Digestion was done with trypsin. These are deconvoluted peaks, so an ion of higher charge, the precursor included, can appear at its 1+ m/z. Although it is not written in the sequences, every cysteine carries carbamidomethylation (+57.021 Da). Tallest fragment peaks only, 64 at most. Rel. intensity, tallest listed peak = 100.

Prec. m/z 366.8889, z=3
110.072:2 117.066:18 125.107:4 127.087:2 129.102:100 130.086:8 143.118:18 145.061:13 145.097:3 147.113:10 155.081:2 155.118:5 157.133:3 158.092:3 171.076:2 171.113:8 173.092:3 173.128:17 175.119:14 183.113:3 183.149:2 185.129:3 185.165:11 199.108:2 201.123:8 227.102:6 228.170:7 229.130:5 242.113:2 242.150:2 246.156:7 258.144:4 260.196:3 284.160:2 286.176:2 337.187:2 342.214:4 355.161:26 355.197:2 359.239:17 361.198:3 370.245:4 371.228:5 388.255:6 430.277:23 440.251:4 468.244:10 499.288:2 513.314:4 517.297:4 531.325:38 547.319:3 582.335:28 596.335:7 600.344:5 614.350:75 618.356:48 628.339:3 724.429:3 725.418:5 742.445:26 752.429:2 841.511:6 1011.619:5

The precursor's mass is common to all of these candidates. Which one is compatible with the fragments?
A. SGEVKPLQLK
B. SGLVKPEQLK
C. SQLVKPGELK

B, which is SGLVKPEQLK.

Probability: 99%
Peak assignments:
y1+ +K: 147.113
y2+ +L: 260.196
y3+ +Q: 388.255
y4+ +E: 517.297
y5+ +P: 614.350
y6+ +K: 742.445
y7+ +V: 841.511
y9+ +GL: 1011.619
b2+ +SG: 145.061
b3+ +L: 258.144
y1-H2O+: 129.102
y1-NH3+: 130.086
y3-H2O+: 370.245
y3-NH3+: 371.228
y4-H2O+: 499.288
y5-H2O+: 596.335
y6-H2O+: 724.429
y6-NH3+: 725.418
a2+: 117.066
internal KPE-H2O: 337.187
internal PEQ: 355.161
internal KPE: 355.197
internal PEQL: 468.244